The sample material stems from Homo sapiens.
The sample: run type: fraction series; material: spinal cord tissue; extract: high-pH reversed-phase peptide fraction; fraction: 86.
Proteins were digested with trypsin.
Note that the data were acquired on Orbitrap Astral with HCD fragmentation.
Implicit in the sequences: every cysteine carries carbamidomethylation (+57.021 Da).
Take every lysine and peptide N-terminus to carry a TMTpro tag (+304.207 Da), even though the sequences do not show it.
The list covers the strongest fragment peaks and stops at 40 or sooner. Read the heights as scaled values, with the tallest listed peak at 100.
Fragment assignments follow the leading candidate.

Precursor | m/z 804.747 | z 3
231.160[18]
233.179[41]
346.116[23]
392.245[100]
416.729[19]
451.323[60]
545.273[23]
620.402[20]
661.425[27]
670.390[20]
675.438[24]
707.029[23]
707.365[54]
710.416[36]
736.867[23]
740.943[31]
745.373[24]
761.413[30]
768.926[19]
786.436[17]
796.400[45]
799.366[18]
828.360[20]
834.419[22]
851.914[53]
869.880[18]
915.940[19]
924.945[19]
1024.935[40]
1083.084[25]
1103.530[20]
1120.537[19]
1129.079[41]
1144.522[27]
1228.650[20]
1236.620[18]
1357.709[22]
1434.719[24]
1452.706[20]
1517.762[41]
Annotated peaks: 451.32: y1 | 710.42: y3 | 231.16: b1^2 | 1357.71: b8 | 1517.76: b9 | 851.91: b11^2 | 915.94: b12^2 | 675.44: a3 | 346.12: QCG internal
Top hit: RLEYESFQCGQQMK
Match probability: 0.90
Modifications: only the fixed ones | Residues whose order the peaks leave open: L2-Q8, G10-Q11